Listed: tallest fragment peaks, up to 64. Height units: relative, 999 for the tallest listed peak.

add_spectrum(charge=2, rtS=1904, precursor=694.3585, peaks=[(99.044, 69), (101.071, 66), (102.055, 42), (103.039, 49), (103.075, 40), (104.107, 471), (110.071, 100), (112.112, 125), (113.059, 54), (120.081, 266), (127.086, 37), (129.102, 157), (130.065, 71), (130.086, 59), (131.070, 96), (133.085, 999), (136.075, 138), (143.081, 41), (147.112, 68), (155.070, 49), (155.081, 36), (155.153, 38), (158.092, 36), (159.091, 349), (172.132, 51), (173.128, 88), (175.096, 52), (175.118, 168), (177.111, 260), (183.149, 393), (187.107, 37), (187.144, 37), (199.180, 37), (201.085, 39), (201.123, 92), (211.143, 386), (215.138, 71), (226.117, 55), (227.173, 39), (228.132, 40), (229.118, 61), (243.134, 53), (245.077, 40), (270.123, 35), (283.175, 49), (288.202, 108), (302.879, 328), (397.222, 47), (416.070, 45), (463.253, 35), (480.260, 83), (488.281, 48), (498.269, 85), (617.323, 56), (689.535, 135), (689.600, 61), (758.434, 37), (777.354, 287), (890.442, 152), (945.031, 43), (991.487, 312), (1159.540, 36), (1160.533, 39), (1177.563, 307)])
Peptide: [+26.0157]-LAWTIC[+57.0215]EAELR [0.75]
Fragment annotation:
* 102.06 = immonium E
* 112.11 = a1
* 158.09 = y1-NH3
* 159.09 = immonium W
* 175.12 = y1
* 183.15 = a2
* 211.14 = b2
* 288.20 = y2
* 397.22 = b3
* 480.26 = b4-H2O
* 488.28 = y4
* 498.27 = b4
* 617.32 = y5
* 777.35 = y6
* 890.44 = y7
* 991.49 = y8
* 1160.53 = y9-NH3
* 1177.56 = y9

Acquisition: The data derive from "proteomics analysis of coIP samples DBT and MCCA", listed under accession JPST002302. The sample was prepared from Mus musculus. Sample conditions: genotype: wild type; treatment: anti-MCCA antibody pull-down. The sample was digested using trypsin. The spectra come from Q Exactive, and fragmentation was by HCD.